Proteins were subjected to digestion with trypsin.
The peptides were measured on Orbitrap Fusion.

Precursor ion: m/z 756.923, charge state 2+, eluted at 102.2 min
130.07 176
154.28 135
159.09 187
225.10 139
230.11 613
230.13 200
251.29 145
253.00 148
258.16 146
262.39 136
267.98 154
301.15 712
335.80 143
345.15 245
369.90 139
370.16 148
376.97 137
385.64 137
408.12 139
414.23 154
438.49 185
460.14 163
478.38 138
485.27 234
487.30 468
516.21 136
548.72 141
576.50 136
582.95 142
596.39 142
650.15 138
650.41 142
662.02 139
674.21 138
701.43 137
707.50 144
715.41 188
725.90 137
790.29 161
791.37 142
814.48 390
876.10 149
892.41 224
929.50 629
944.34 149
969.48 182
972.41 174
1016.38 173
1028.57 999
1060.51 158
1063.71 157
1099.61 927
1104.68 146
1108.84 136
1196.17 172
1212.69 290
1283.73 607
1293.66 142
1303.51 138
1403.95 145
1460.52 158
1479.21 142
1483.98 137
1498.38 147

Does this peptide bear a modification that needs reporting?
Modifications to report: none.

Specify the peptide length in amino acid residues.
The peptide is 15 residues long.

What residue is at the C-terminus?
R, arginine.

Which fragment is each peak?
487.30,y5
715.41,y7 +LD
814.48,y8 +V
929.50,y9 +D
1028.57,y10 +V
1099.61,y11 +A
1212.69,y12 +L
1283.73,y13 +A
230.11,b2 +TQ
301.15,b3 +A
414.23,b4 +L
485.27,b5 +A

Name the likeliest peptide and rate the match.
TQALAVDVLDAGALR
Estimated confidence: confident
Runners-up: none found

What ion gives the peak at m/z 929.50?
m/z 929.50 is labelled y9, which refers to the last 9 residues (DVLDAGALR), charge 1+.

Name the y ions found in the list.
y5, y7, y8, y9, y10, y11, y12 and y13.

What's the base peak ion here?
The peak at m/z 1028.57 is y10: the last 10 residues (VDVLDAGALR), charge 1+.